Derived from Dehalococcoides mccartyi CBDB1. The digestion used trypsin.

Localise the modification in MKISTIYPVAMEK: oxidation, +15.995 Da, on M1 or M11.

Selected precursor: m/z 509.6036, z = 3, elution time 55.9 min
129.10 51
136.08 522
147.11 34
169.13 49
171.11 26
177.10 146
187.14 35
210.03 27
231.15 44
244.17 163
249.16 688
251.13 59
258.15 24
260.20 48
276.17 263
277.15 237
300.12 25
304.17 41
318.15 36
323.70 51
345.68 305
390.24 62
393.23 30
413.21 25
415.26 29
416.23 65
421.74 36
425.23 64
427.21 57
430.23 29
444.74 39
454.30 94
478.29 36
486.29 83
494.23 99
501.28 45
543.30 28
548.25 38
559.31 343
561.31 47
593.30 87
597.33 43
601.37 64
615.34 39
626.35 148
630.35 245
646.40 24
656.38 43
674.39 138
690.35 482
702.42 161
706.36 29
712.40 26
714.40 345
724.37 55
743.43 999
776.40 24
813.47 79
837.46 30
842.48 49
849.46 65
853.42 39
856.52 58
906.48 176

ion(s): y6^2 at 345.68, b6 at 674.39 and y6 at 690.35 | fits: M11 | does not fit: M1. The residue carrying it is M11: MKISTIYPVAM[+15.9949]EK.

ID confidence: 0.99
Identified fragments:
- 129.10: y1-H2O
- 136.08: immonium Y
- 147.11: y1
- 258.15: y2-H2O
- 345.68: y6^2
- 415.26: internal ISTI
- 427.21: y7^2
- 430.23: y4-CH4SO
- 494.23: y4
- 543.30: b5-H2O
- 561.31: b5
- 593.30: y5
- 626.35: y6-CH4SO
- 646.40: a6
- 656.38: b6-H2O
- 674.39: b6
- 690.35: y6
- 837.46: b7
- 853.42: y7
Looks chimeric with: LGM[+15.9949]TFPLPK, 2+, precursor 510.28. Ions: b2 171.11, y2 244.17, b3 318.15, y4 454.30, y5 601.37, y6 702.42, b7 776.40, y7 849.46, y8 906.48